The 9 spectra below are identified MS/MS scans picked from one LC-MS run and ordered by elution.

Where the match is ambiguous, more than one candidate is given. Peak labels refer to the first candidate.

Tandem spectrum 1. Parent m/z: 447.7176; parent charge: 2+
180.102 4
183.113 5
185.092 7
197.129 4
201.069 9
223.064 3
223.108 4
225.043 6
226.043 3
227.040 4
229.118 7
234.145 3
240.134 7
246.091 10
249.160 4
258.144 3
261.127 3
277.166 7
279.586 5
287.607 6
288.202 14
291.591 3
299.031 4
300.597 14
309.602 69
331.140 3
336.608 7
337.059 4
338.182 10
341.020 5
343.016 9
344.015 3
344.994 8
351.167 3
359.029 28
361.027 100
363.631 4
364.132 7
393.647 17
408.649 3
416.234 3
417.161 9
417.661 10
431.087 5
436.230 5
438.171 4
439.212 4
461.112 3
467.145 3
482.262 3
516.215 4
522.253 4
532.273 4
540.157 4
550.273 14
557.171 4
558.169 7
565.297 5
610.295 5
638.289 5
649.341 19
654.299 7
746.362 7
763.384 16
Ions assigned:
246.091,b2
436.230,y3
550.273,y4
649.341,y5
746.362,y6-NH3
763.384,y6
Proposed peptides:
- MNVNNFR - good, 90%

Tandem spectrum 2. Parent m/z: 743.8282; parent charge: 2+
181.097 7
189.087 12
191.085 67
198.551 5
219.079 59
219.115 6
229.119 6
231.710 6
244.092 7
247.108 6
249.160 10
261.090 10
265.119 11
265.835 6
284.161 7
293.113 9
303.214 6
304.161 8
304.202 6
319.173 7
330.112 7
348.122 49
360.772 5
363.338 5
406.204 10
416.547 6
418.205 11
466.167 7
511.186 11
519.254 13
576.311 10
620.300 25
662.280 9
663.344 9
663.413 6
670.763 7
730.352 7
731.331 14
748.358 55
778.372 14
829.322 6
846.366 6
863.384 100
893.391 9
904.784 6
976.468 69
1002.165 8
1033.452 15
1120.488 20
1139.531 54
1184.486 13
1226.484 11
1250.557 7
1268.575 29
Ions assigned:
191.085,a2
219.079,b2
229.119,int ID
244.092,int DQ
261.090,int ME
265.119,int EY-CO
293.113,int EY
304.161,y2
330.112,b3-H2O
348.122,b3
418.205,y3
511.186,b4
519.254,y4
620.300,y5
730.352,y6-H2O
731.331,y6-NH3
748.358,y6
846.366,y7-NH3
863.384,y7
976.468,y8
1139.531,y9
1250.557,y10-H2O
1268.575,y10
Proposed peptides:
- SMEYIDQTTNER - firm, 99%
Likely also present: STISGM(ox)DDSGLSGSR/2 at m/z 743.33, with b2 189.087, y3 319.173, y4 406.204, y6 576.311, y7 663.344, y8 778.372, y9 893.391, y12 1184.486

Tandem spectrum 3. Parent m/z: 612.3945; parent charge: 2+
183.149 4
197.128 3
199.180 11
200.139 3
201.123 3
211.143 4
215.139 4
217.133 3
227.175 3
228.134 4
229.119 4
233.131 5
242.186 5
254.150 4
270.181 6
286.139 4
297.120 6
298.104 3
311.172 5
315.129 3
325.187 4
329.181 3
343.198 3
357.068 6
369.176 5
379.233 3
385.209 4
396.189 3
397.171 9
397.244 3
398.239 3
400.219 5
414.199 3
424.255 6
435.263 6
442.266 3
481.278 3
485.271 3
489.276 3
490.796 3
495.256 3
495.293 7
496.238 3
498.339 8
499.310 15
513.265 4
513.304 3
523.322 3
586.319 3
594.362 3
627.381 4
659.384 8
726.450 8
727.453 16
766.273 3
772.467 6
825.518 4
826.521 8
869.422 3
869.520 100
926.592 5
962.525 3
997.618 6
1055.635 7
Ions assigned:
183.149,int PL-CO
199.180,a2
200.139,int IN-CO
201.123,int VT
211.143,int PL
227.175,b2
228.134,int IN
242.186,int LK
398.239,int LGIN
435.263,y8++
489.276,y4
490.796,y9-NH3++
495.293,int PLGIN
499.310,y9++
594.362,int PLGINV
659.384,y6
772.467,y7
869.520,y8
997.618,y9
Proposed peptides:
- LLKPLGINVTR - firm, 99%

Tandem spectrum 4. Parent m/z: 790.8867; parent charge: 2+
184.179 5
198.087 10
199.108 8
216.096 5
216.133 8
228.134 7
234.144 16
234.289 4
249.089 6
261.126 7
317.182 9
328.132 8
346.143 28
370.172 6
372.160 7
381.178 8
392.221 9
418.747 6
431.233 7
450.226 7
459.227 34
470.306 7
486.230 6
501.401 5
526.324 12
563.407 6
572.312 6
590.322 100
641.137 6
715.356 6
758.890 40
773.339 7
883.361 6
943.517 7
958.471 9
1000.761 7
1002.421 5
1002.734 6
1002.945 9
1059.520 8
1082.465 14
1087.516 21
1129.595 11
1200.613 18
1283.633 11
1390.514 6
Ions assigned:
198.087,b3-H2O
216.096,b3
216.133,y2-H2O
234.144,y2
317.182,y3-CH4SO
370.172,b5-H2O
381.178,y3
758.890,parent-CH4SO++
943.517,y8-CH4SO
958.471,b9
1059.520,a10
1087.516,b10
1129.595,y9-CH4SO
1200.613,b11
1283.633,b12-CH4SO
Proposed peptides:
- GSATAWLRDELM(ox)SK - good, 90%

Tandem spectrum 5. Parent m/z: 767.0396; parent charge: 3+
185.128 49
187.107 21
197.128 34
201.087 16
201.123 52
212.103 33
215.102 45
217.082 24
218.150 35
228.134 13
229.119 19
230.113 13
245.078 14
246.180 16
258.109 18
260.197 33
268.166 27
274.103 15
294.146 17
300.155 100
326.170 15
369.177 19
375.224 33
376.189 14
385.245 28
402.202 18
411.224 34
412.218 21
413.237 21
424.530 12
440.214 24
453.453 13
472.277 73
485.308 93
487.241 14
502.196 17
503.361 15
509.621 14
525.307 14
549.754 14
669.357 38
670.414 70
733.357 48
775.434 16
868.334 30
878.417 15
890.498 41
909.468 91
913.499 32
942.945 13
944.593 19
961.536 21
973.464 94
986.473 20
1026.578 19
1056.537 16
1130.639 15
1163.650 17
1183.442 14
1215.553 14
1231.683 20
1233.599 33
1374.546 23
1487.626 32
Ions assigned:
187.107,a2
201.123,y2-NH3
215.102,b2
218.150,y2
485.308,y5
878.417,y16++
913.499,y9
942.945,y17++
986.473,y18++
1026.578,y10
1163.650,y11
Proposed peptides:
- VDISEDENAYHLDAELPGIAK - good, 90%
Likely also present: ALDLFPAM(ox)GEPEVK/2 at m/z 766.89, with b2 185.128, y2 246.180, b3 300.155, y3 375.224, b4 413.237, y4 472.277, y9 973.464

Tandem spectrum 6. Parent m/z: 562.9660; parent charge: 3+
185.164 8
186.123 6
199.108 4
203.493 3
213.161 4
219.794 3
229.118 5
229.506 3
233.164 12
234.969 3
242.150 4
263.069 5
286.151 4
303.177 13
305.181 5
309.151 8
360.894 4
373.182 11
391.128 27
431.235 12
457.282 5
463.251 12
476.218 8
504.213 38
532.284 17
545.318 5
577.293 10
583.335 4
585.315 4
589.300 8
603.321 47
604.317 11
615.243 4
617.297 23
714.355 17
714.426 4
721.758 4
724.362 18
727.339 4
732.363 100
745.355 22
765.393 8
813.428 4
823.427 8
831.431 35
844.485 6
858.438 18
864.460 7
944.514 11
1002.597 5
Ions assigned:
233.164,a2
305.181,y3
463.251,y5
577.293,y6
724.362,y7
765.393,b7
823.427,y8
864.460,b8
Proposed peptides:
- FLGKFGDVVFNGTSAK - good, 90%
Likely also present: M(ox)DQLIQLVEATQQR/3 at m/z 563.63, with b2 263.069, y2 303.177, b3 391.128, y3 431.235, b4 504.213, y4 532.284, y5 603.321, b5 617.297, y6 732.363, b6 745.355, y7 831.431, b7 858.438, y8 944.514

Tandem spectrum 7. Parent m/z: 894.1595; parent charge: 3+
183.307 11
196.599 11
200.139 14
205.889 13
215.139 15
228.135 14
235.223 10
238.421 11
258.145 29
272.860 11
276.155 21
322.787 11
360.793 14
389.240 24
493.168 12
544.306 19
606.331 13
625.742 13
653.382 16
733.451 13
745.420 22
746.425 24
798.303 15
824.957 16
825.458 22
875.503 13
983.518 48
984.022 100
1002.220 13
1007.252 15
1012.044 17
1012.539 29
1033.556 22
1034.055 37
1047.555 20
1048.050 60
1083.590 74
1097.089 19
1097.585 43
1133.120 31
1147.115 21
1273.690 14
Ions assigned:
228.135,int GAV
258.145,y2-H2O
276.155,y2
389.240,y3
653.382,b11++
824.957,b15++
825.458,b15++ isotope
983.518,b18++
984.022,b18++ isotope
1012.044,b19++
1012.539,b19++ isotope
1047.555,b20++
1097.089,b21++
1097.585,y21-NH3++
Proposed peptides:
- RALEEPLRQIVANTGTTDGAVVLEK - good, 90%

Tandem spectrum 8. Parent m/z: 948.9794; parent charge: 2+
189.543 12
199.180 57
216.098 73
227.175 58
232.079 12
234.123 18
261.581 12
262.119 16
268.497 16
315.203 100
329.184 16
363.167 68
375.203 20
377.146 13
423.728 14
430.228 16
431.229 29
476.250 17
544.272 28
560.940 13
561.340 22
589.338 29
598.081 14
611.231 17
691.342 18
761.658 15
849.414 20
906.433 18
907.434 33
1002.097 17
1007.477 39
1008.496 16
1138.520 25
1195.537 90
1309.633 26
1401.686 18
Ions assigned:
199.180,a2
216.098,int TN
227.175,b2
234.123,int NF-CO
262.119,int NF
315.203,y3
329.184,int ITN
363.167,int TNF
375.203,int NFI
377.146,int FND
430.228,y4
476.250,int ITNF
544.272,y5
561.340,a5
589.338,b5
691.342,y6
849.414,y8
906.433,y9
1007.477,y10
1138.520,y11
1195.537,y12
Proposed peptides:
- LITNFIGMTGSAFNDPAK - firm, 99%

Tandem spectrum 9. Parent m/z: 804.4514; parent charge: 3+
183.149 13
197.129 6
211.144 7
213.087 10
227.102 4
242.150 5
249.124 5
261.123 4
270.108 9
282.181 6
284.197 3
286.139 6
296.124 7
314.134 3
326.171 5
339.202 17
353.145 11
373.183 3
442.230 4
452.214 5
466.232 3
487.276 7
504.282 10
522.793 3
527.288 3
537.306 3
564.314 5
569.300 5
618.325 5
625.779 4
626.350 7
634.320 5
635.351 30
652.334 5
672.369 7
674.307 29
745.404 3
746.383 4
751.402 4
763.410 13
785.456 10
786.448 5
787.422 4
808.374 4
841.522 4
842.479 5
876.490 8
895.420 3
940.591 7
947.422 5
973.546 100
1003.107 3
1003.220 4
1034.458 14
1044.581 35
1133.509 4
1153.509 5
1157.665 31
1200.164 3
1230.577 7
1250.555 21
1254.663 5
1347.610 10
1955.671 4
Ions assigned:
183.149,int LP-CO
211.144,int LP
213.087,int PD
242.150,int IQ
261.123,int PY
270.108,int GPD
282.181,int LPA
284.197,int VLA
296.124,int PDT-H2O
314.134,int PDT
339.202,int PIQ
373.183,b3-H2O
487.276,y8++
504.282,b4
522.793,y9++
569.300,b11-H2O++
618.325,y5-NH3
635.351,y5
672.369,b6
745.404,y6-H2O
746.383,y6-NH3
763.410,y6
785.456,b7
842.479,b8
876.490,y7
973.546,y8
1044.581,y9
1157.665,y10
1254.663,b12
Proposed peptides:
- FDKLPAIGPDTVLAPIQPYLSR - good, 90%
Likely also present: EFTPVSSFFDEFR/2 at m/z 804.37, with b8 895.420, y7 947.422, y8 1034.458, y10 1230.577

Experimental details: In terms of species, the sample is from Chlorobaculum tepidum TLS. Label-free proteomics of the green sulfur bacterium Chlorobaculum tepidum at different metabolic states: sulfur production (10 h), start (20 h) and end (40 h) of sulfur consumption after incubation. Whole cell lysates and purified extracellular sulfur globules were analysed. Experimental condition: material: whole cell lysate; time: 40 hours post incubation. The protease here was trypsin. Ions fragmented via HCD.